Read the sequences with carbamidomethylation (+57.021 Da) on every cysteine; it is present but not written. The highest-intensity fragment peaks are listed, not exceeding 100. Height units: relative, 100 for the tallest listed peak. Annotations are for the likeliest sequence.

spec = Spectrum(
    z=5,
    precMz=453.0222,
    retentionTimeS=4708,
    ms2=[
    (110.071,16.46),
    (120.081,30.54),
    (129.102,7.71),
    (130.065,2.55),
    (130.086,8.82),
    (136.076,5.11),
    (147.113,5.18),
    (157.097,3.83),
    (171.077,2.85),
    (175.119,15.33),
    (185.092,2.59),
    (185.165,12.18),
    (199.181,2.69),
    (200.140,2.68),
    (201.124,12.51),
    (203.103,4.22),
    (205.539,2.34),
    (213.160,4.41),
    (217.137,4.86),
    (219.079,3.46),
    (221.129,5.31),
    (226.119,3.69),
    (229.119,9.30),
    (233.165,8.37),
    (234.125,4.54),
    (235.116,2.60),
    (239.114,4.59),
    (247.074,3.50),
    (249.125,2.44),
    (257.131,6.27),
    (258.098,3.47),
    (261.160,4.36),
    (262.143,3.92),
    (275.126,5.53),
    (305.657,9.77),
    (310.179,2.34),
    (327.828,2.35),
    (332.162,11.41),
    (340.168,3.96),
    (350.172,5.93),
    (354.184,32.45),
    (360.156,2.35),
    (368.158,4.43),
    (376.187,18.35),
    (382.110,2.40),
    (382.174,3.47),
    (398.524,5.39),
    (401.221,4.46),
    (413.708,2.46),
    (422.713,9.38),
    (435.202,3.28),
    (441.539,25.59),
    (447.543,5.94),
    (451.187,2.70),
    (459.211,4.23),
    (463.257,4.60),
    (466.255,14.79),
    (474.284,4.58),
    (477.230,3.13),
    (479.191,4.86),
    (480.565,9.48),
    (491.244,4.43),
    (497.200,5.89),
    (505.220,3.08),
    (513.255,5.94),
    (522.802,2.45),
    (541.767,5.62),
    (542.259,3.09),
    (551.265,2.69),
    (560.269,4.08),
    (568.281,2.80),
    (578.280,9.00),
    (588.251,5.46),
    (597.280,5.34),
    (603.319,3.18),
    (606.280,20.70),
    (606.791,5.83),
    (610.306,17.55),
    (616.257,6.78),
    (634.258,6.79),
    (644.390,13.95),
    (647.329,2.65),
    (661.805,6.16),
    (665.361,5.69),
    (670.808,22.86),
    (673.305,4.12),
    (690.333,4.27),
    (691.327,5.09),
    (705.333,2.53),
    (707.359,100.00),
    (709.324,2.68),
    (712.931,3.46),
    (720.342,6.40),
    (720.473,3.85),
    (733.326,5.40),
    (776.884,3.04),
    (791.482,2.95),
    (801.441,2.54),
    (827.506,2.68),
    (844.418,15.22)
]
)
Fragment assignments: 707.359 y6; 354.184 y6 2+; 120.081 Imm-F; 670.808 y11 2+; 376.187 int(FLD); 610.306 y5; 110.071 Imm-H; 175.119 y1; 844.418 y7; 201.124 int(LD-CO); 185.165 int(LV-CO); 332.162 b3-H2O; 305.657 y5 2+; 480.565 y12 3+; 422.713 y7 2+; 229.119 int(LD); 578.280 b5; 233.165 int(FL-CO); 720.342 y12 2+; 257.131 y4 2+; 661.805 y11-H2O 2+; 447.543 y11 3+; 513.255 y4; 350.172 b3; 497.200 int(EETH); 541.767 y9 2+; 275.126 int(HH); 597.280 y10-H2O 2+; 221.129 int(TF-CO); 463.257 b4; 239.114 int(TH); 368.158 int(ETH); 491.244 y8 2+; 213.160 int(LV); 261.160 int(FL); 690.333 y6-NH3; 459.211 int(VEET); 203.103 b2; 560.269 b5-H2O; 247.074 int(DM); 219.079 int(DM-CO); 776.884 y13 2+; 551.265 b14 3+; 709.324 b6; 185.092 b2-H2O; 413.708 y7-H2O 2+; 249.125 int(TF); 327.828 y8 3+
Leading candidate: TTFLDMLVEETHHPPHNSR
How sure: 99%
Also possible: n/a
Molecular formula: C98H149N29O31S
Theoretical neutral mass: 2260.0695 Da
Mass error: +2.3 ppm
Matched intensity: 65%
Cleavages seen: 14 of 18
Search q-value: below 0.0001
Protein: Elongation factor 2 family protein (TGME49_286080, S8GGS4)
Location: 149-167

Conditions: Species sampled: Toxoplasma gondii ME49. Sample details: strain: ME49; extract: in-gel tryptic digest. Proteins were proteolysed with trypsin. The instrument in this experiment was Orbitrap Eclipse.